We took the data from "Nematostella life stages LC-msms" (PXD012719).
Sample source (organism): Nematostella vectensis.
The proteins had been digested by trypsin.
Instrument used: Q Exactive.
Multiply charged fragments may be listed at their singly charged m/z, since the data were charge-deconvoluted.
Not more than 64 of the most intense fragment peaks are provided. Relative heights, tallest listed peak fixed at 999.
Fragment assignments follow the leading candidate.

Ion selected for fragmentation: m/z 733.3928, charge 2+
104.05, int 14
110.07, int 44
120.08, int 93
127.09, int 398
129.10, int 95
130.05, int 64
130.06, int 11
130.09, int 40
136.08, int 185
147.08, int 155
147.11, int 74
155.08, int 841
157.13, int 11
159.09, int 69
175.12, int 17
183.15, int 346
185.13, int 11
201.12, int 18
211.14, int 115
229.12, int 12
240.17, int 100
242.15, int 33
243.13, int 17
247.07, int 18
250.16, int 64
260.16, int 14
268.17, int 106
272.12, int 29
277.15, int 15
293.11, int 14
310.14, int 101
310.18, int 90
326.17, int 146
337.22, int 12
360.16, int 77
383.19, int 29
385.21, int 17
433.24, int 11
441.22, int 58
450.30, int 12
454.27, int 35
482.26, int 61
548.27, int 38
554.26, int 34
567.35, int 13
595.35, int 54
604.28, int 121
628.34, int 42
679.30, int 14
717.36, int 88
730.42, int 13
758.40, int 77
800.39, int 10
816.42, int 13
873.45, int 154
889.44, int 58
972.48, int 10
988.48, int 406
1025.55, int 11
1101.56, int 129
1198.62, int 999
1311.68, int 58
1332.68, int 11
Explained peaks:
147.11,y1
310.18,y2
441.22,y3
604.28,y4
717.36,y5
873.45,y7
988.48,y8
1101.56,y9
1198.62,y10
155.08,b2
268.17,b3
129.10,y1-H2O
130.09,y1-NH3
250.16,b3-H2O
127.09,a2
240.17,a3
183.15,int PL-CO
201.12,int ID-CO
211.14,int PL
229.12,int ID
272.12,int DGV
277.15,int LY
326.17,int PID
383.19,int PIDG
385.21,int IDGV
433.24,int GVLY
482.26,int PIDGV
595.35,int PIDGVL
104.05,immonium M
136.08,immonium Y
Peptide matches:
- GPLPIDGVLYMYK	near certain, 99%
Modified residues: none
Theoretical neutral mass: 1464.7687 Da
Cleavages seen: 10 of 12
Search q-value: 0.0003
From protein: CTHRC1 C-terminal domain-containing protein (NEMVEDRAFT_v1g207415, A7S663)
Residues: 156-168
Precursor neutral mass: 1464.771 Da